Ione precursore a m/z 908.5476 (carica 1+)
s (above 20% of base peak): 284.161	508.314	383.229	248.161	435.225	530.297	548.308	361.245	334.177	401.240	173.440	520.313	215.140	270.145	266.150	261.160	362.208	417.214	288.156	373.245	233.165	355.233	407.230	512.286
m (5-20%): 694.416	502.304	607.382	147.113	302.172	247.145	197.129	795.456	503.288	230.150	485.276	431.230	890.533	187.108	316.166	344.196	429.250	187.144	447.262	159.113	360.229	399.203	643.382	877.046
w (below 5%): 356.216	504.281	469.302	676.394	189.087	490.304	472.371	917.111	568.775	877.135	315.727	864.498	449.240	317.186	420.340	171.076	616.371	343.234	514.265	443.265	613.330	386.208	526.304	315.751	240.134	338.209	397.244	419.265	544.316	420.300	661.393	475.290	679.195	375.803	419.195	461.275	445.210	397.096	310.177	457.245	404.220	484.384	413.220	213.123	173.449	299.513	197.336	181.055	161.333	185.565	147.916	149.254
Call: ITSVFITK (0.99)
Monoisotopic mass: 907.5379 Da; Share of listed intensity explained: 60%; Cleavages seen: 7 of 7; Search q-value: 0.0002; Species: Homo sapiens; Order taken from the database: none
What each peak is: 147.113 [y1]; 187.144 [a2]; 215.140 [b2]; 230.150 [y2-H2O]; 248.161 [y2]; 270.145 [TSV-H2O internal]; 288.156 [TSV internal]; 302.172 [b3]; 316.166 [SVF-H2O internal]; 334.177 [SVF internal]; 343.234 [y3-H2O]; 344.196 [FIT-H2O internal]; 360.229 [VFI internal]; 361.245 [y3]; 362.208 [FIT internal]; 373.245 [a4]; 383.229 [b4-H2O]; 401.240 [b4]; 435.225 [TSVF internal]; 447.262 [SVFI internal]; 461.275 [VFIT internal]; 490.304 [y4-H2O]; 508.314 [y4]; 520.313 [a5]; 530.297 [b5-H2O]; 548.308 [b5]; 607.382 [y5]; 643.382 [b6-H2O]; 661.393 [b6]; 694.416 [y6]; 795.456 [y7]; 890.533 [p-H2O]

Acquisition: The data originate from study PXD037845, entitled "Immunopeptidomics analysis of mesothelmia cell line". The sample under study is from Homo sapiens. There was no protease digestion in this experiment. Run on Orbitrap Fusion.